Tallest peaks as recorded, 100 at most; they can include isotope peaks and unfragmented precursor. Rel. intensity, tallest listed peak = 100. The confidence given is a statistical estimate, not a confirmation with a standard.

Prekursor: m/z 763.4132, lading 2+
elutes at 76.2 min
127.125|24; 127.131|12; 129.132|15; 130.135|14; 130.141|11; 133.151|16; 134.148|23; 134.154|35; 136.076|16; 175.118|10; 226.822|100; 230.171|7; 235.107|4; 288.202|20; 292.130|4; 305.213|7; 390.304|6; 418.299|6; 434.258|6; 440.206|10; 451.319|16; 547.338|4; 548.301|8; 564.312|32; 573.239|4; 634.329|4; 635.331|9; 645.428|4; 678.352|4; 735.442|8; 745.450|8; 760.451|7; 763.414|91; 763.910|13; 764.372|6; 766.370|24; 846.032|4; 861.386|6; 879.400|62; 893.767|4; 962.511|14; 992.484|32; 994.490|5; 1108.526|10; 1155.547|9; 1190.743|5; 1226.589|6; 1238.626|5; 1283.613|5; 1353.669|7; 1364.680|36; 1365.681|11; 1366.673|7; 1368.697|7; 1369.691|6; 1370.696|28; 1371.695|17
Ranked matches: {"(tmtpro)-INLDSDFEIR": "90%", "(tmtpro)-INIDSDFEIR": "5%"}
These differ only by I and L, which have the same mass.
Precursor error: +0.6 ppm; Matched intensity: 46%; Neutral mass: 1524.812 Da
Peak annotations (best match):
- precursor^2, 763.414
- reporter, 134.154
- y4, 564.312
- y6, 766.370
- reporter, 127.125
- reporter, 134.148
- y2, 288.202
- reporter, 133.151
- reporter, 129.132
- b6, 962.511
- reporter, 130.135
- precursor^2 13C, 763.910
- reporter, 127.131
- reporter, 130.141
- y9, 1108.526
- y1, 175.118
- cleaved tag, 305.213
- b4, 760.451
- a1, 390.304
- b1, 418.299
- y8, 994.490
- b8, 1238.626
- b3, 645.428

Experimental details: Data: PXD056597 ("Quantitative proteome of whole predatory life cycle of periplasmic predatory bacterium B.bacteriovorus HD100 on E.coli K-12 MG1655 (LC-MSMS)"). The sample analysed here came from Bdellovibrio bacteriovorus HD100. Sample details: strain: HD100 and K-12 MG1655; material: cell pellet; genotype: wild type; medium: Ca/HEPES buffer. Enzymatic digestion was performed using trypsin. The spectra were recorded on Orbitrap Fusion Lumos.